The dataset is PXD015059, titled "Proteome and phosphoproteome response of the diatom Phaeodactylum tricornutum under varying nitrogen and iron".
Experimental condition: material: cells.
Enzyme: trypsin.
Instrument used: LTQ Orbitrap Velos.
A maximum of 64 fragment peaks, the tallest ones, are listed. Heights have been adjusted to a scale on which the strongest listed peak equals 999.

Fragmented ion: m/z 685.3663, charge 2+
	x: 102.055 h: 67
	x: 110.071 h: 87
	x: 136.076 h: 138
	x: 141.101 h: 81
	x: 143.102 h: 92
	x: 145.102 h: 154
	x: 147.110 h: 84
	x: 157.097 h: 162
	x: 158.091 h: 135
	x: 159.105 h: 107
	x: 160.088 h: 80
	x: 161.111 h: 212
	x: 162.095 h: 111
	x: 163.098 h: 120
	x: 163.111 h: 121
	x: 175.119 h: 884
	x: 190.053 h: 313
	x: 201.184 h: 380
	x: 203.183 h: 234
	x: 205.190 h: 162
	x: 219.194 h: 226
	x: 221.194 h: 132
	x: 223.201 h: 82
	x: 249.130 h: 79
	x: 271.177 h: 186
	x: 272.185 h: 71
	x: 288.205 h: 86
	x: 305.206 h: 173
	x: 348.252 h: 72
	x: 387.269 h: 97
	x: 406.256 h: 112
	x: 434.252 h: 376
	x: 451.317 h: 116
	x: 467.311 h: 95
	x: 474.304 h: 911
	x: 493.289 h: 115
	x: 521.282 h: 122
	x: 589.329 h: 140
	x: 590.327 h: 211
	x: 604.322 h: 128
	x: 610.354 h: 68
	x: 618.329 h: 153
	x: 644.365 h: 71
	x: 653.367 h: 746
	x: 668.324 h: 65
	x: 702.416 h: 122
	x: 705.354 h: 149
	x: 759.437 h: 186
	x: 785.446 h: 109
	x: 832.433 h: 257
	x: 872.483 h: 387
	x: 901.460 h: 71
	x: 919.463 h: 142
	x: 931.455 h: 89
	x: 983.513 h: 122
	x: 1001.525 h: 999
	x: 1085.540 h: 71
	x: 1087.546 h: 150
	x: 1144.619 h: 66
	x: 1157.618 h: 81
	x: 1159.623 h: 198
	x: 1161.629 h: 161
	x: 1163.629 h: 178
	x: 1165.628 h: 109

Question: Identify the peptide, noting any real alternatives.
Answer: [+304.2054]-ESM[+15.9949]LDSVIR
Chance of being right: 99%

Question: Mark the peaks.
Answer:
102.06 imm(E)
158.09 y1-NH3
175.12 y1
271.18 y2-NH3
288.21 y2
387.27 y3
406.26 a1
434.25 b1
474.30 y4
493.29 a2
521.28 b2
589.33 y5
604.32 b3-CH4SO
653.37 precursor-CH4SO 2+
668.32 b3
702.42 y6
832.43 y7-NH3
872.48 y8-CH4SO
919.46 y8-NH3